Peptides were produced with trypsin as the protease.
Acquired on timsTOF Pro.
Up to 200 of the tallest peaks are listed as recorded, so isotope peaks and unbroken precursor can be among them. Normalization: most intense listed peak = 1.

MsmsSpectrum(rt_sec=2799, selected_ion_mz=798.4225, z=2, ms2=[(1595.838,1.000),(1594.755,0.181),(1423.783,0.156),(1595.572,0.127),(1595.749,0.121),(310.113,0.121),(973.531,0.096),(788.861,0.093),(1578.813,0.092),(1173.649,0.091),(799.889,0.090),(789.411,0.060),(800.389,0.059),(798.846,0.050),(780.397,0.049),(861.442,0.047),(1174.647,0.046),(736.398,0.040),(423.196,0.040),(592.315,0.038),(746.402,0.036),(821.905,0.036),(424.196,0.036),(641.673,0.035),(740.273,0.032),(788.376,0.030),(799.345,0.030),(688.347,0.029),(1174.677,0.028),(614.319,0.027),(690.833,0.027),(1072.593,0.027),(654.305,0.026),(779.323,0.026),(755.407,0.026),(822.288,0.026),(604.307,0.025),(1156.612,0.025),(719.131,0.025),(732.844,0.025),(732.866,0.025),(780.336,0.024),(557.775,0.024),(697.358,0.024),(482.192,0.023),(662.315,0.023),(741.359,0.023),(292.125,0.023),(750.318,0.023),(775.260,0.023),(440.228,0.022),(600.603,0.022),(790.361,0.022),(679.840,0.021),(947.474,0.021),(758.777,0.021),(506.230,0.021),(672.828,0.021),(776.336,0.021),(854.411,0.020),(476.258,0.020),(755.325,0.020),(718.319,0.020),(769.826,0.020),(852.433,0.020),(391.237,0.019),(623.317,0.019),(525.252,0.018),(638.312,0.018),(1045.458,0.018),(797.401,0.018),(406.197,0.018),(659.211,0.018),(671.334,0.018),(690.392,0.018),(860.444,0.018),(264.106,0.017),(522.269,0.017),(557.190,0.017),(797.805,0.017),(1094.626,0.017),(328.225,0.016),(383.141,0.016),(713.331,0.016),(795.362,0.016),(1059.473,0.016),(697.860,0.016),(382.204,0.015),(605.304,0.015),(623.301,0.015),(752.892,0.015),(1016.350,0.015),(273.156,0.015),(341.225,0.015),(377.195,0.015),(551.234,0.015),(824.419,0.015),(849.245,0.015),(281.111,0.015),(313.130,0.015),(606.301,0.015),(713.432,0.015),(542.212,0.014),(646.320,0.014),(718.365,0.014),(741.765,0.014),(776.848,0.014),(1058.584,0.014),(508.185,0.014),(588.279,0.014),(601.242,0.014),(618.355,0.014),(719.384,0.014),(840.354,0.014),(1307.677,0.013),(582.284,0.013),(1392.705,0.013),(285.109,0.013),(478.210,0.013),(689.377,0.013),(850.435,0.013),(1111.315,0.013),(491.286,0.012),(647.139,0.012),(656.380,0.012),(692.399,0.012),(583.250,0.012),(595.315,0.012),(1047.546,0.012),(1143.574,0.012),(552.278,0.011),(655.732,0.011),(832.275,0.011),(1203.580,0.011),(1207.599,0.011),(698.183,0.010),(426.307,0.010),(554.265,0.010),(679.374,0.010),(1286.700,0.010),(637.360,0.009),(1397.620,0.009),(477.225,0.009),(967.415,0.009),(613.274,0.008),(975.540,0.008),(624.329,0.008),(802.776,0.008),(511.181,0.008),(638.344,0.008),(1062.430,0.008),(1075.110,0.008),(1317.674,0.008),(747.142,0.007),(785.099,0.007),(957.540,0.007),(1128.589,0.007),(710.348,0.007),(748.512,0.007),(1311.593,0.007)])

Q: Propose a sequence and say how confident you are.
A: GDHITVLNENIVSGK
Confidence: 99%

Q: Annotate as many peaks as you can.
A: y3-H2O 273.156 | b3 310.113 | b4 423.196 | b5-H2O 506.230 | a6 595.315 | b6 623.317 | b13-NH3^2 688.347 | b7 736.398 | y7 746.402 | precursor-H2O^2 789.411 | b8 850.435 | y8 860.444 | y9 973.531 | y10 1072.593 | y11-NH3 1156.612 | y11 1173.649 | y11 iso1 1174.647 | b13 1392.705 | y13 1423.783 | precursor 1595.838

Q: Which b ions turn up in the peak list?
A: b3, b4, b6, b7, b8 and b13.

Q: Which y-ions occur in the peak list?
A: y7, y8, y9, y10, y11 and y13.

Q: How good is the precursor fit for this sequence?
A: Theory gives m/z 798.4230; the error is then -0.6 ppm.